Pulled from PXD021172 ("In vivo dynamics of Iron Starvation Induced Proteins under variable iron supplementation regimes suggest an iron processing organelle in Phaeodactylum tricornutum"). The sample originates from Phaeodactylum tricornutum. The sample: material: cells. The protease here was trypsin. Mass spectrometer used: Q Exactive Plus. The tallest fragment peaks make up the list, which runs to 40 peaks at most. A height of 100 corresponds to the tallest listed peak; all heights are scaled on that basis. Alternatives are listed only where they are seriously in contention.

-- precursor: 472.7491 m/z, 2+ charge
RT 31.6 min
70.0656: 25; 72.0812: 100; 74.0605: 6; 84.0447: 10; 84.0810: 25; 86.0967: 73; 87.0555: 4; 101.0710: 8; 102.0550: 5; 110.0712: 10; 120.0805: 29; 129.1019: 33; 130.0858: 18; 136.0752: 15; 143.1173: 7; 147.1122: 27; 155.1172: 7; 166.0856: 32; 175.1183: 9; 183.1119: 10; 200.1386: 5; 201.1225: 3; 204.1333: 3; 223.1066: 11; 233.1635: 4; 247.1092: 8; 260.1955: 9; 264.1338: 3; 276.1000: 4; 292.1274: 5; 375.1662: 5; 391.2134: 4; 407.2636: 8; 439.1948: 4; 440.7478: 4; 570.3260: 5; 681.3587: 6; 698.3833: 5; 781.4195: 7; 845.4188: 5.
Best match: VM[Oxidation]QYFIK
Confidence in the match: 99%
PTMs: oxidation on M2
Formula: C45H69N9O11S
Error: -0.1 ppm
Bond coverage: 6 of 6
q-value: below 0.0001
Protein: BiP (Q41074)
Location: 264-270
Taxon: Phaeodactylum tricornutum
Neutral mass: 943.484 Da
Order not fixed by the main ion series: none
Assignments: 72.08 is imm. V, 86.10 is imm. L/I, 129.10 is y1-H2O, 120.08 is imm. F, 147.11 is y1, 84.08 is imm. K-NH3, 130.09 is y1-NH3, 136.08 is imm. Y, 84.04 is imm. Q-NH3, 183.11 is b2-CH4SO, 260.20 is y2, 101.07 is imm. Q, 247.11 is b2, 407.26 is y3, 781.42 is y6-CH4SO, 681.36 is y5-NH3, 292.13 is int(QY), 845.42 is y6, 570.33 is y4, 698.38 is y5, 375.17 is b3, 276.10 is int(M[Oxidation]Q), 440.75 is p-CH4SO 2+, 439.19 is int(QYF), 264.13 is int(QY-CO)